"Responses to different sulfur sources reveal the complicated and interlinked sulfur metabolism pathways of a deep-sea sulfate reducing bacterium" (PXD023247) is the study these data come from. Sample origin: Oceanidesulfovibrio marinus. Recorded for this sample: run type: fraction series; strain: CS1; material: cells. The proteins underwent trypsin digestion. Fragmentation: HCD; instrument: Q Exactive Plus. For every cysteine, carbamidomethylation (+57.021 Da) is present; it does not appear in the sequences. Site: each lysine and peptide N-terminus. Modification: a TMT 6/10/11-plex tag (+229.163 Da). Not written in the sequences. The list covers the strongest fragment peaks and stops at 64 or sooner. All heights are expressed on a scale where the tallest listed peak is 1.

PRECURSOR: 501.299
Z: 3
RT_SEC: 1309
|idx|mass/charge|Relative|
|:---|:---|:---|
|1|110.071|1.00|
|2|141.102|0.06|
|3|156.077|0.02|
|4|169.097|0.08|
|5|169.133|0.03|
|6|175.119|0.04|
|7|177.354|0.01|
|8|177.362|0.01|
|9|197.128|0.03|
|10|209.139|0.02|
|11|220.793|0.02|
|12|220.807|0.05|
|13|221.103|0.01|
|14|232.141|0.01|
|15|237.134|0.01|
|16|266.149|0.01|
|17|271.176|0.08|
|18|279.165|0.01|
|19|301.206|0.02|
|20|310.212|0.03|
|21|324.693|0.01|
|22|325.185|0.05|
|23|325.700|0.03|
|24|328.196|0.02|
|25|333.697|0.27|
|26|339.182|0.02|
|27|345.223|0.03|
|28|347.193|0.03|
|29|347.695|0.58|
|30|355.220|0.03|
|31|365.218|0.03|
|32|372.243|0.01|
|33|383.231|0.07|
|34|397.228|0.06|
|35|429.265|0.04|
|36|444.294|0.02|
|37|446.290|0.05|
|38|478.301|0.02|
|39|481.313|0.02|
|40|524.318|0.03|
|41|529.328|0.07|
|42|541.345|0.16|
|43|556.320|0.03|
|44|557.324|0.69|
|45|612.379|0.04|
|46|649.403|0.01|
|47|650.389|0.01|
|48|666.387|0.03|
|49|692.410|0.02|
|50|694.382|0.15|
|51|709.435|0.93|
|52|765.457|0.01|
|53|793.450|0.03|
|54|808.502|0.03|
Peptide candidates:
- AAGQHVPAPVLGR	almost certain
PTMs: only the fixed ones
Intensity explained: 86%
Protein: C4-type zinc ribbon domain-containing protein (DQK91_07110, A0A6P1ZM74)
Protein positions: 169-181
Precursor neutral mass: 1500.875 Da
Peak annotations:
Imm-H 110.07
internal PA-CO 141.10
internal PA 169.10
internal VP-CO 169.13
y1+ 175.12
internal VP 197.13
internal HV-CO 209.14
y2+ 232.14
internal HV 237.13
internal PAP 266.15
y5++ 271.18
b1+ 301.21
internal PVL 310.21
y3-NH3+ 328.20
b5-NH3++ 339.18
y3+ 345.22
b5++ 347.70
y7++ 355.22
internal VPAP 365.22
b2+ 372.24
b6++ 397.23
b3+ 429.27
y4+ 444.29
internal PAPVL 478.30
y5-NH3+ 524.32
a4+ 529.33
y5+ 541.35
b4+ 557.32
y6+ 612.38
a5+ 666.39
y7-NH3+ 692.41
b5+ 694.38
y7+ 709.44
a6+ 765.46
b6+ 793.45
y8+ 808.50